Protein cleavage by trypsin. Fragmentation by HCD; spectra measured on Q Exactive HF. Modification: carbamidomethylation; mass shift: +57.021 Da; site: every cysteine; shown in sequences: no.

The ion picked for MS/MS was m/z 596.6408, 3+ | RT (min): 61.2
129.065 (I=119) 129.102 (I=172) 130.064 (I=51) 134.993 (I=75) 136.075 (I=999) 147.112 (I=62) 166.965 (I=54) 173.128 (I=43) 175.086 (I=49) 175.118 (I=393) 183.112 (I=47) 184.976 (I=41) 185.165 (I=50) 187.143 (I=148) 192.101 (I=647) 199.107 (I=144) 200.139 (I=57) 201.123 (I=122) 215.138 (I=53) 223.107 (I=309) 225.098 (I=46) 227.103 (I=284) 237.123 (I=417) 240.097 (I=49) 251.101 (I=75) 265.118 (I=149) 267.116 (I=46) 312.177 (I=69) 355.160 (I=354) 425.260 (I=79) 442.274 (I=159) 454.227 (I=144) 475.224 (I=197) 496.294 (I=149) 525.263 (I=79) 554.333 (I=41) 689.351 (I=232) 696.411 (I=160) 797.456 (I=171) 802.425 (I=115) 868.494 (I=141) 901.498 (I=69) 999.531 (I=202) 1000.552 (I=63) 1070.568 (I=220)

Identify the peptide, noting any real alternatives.
* YTPEQVAMATVTALHR [near certain]

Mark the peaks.
| m/z | ion |
|---|---|
| 136.075 | Y immonium |
| 237.123 | a2 |
| 175.118 | y1 |
| 355.160 | int PEQ |
| 227.103 | int PE |
| 1070.568 | y10 |
| 999.531 | y9 |
| 797.456 | y7 |
| 696.411 | y6 |
| 496.294 | y4 |
| 265.118 | b2 |
| 199.107 | int TP |
| 454.227 | int PEQV |
| 868.494 | y8 |
| 201.123 | int TV |
| 425.260 | y3 |
| 525.263 | int PEQVA |
| 312.177 | y2 |
| 183.112 | int TV-18 |
| 173.128 | int TV-28 |

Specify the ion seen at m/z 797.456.
The peak at m/z 797.456 is assigned to y7, which represents the last 7 residues (TVTALHR), charge 1+.